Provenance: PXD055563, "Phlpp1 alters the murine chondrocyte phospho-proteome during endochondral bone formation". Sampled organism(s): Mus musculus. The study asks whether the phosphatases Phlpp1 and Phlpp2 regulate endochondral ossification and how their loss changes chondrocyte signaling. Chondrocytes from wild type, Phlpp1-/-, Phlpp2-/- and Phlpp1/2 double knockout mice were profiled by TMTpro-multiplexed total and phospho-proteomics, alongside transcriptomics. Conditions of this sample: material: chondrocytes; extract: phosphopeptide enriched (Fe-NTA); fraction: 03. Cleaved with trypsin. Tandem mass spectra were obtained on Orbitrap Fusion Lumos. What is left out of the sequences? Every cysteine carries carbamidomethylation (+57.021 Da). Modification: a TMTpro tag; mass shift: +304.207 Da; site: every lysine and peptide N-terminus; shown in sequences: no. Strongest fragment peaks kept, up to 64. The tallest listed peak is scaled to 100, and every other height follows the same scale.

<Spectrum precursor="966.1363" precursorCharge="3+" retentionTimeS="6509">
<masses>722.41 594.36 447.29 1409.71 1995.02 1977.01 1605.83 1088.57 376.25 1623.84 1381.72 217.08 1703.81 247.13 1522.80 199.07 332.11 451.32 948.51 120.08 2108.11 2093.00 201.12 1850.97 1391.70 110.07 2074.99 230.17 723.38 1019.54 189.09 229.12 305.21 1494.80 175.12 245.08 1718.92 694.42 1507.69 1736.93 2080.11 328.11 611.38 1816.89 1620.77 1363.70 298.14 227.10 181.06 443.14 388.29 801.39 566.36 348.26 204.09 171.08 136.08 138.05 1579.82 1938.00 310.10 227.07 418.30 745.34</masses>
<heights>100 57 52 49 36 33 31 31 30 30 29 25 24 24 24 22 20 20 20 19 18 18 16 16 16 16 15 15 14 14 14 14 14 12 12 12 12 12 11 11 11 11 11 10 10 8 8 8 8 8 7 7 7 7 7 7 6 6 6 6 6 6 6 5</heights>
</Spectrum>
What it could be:
  AAFQPEAS[Phospho]PSHLTLNSGLVESEDL (highly likely)
  AAFQPEASPS[Phospho]HLTLNSGLVESEDL (less likely)
The peaks do not settle the modification site.
Elemental formula: C117[13C]7H196N29[15N]2O46P
Calculated mass: 2895.3864 Da
Share of listed intensity explained: 71%
Bonds covered: 10 of 23
Neutral mass: 2895.387 Da
Fragment matches, assuming the first:
| m/z | ion |
|---|---|
| 722.41 | b4 |
| 594.36 | b3 |
| 447.29 | b2 |
| 1409.71 | b11-H3PO4 |
| 1995.02 | b17-H3PO4 |
| 1088.57 | b8-H3PO4 |
| 376.25 | b1 |
| 1623.84 | b13-H3PO4 |
| 217.08 | int(ES) |
| 1703.81 | b13-H2O |
| 247.13 | y2 |
| 1522.80 | b12-H3PO4 |
| 199.07 | int(ES-H2O) |
| 332.11 | int(SED) |
| 948.51 | b6 |
| 120.08 | Imm-F |
| 2108.11 | b18-H3PO4 |
| 2093.00 | b17 |
| 1850.97 | b15-H3PO4 |
| 110.07 | Imm-H |
| 2074.99 | b17-H2O |
| 1019.54 | b7 |
| 189.09 | int(ES-CO) |
| 229.12 | y2-H2O |
| 305.21 | intact tag |
| 245.08 | int(ED) |
| 694.42 | a4 |
| 1507.69 | b11 |
| 1736.93 | b14-H3PO4 |
| 1816.89 | b14-H2O |
| 1620.77 | b12 |
| 298.14 | int(PEA) |
| 227.10 | int(PE) |
| 566.36 | a3 |
| 348.26 | a1 |
| 1938.00 | b16-H3PO4 |
| 227.07 | int(ED-H2O) |
| 745.34 | b11-H2O^2 |